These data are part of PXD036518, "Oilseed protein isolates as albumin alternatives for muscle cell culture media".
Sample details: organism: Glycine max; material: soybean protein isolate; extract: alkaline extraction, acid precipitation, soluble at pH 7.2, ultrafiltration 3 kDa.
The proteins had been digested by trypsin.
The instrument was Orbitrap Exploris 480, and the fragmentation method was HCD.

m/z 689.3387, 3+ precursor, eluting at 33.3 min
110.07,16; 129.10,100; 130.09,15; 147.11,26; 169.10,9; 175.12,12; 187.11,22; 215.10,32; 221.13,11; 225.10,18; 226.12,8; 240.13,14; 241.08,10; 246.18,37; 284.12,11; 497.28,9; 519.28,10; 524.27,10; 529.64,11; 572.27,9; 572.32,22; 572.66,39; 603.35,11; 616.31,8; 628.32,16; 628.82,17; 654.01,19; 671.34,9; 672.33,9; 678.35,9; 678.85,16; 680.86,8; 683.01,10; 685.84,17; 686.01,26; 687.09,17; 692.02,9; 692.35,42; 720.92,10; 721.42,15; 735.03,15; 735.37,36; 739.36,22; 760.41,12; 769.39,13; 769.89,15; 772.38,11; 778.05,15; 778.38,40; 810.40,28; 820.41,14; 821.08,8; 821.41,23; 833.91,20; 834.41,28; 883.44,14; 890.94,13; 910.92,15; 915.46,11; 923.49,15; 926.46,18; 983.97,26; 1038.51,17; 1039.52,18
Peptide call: VDANEEKNKDLASQYDVK (99%)
Monoisotopic mass: 2064.9964 Da | Matched intensity: 43% | Bonds covered: 12 of 17 | From protein: Protein disulfide-isomerase (LOC100788687, I1KAB7) | Residues: 90-107 | Measured neutral mass: 2064.994 Da
Interpreted peaks:
m/z 129.10: y1-H2O
m/z 130.09: y1-NH3
m/z 147.11: y1
m/z 187.11: a2
m/z 215.10: b2
m/z 246.18: y2
m/z 524.27: y4
m/z 572.27: b10++
m/z 739.36: y6
m/z 769.39: y13++
m/z 769.89: y13++ 13C
m/z 810.40: y7
m/z 833.91: y14++
m/z 834.41: y14++ 13C
m/z 890.94: y15++
m/z 910.92: b16++
m/z 923.49: y8
m/z 926.46: y16++
m/z 983.97: y17++
m/z 1038.51: y9
m/z 1039.52: y9 13C